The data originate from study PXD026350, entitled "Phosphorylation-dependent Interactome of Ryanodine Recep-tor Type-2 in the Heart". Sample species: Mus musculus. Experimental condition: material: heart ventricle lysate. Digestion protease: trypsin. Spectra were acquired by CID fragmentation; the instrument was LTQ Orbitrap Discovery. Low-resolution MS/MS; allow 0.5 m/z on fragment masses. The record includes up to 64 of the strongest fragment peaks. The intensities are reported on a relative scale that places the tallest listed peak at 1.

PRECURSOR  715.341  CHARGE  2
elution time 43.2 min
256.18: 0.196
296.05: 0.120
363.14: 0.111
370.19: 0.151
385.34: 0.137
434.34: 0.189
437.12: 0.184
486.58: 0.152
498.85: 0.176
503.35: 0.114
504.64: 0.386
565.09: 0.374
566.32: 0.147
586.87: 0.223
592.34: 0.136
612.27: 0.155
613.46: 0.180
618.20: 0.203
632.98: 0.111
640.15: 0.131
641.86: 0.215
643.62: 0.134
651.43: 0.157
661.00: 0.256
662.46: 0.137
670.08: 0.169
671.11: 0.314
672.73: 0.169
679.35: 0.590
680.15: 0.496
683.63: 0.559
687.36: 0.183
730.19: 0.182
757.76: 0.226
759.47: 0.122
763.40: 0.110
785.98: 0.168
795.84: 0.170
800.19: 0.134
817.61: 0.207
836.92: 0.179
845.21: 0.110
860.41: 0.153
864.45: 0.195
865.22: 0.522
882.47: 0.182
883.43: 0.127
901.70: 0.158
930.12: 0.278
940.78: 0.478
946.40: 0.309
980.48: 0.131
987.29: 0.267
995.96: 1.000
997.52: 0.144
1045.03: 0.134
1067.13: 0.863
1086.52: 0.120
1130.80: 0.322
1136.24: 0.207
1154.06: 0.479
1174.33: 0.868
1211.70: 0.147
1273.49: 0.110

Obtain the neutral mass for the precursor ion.
Result 1428.667 Da; calc: (m/z − 1.00728) × 2.

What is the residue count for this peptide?
Peptide length = 12 residues.

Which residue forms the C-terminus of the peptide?
The residue is glutamate (E).

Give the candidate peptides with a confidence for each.
[Carbamidomethyl]-VVDLM[Oxidation]AYMASKE - good

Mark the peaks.
m/z 363.14: y3
m/z 565.09: y5
m/z 946.40: y8
m/z 1174.33: y10
m/z 1273.49: y11
m/z 256.18: b2
m/z 865.22: b7
m/z 1067.13: b9
m/z 1136.24: b10-H2O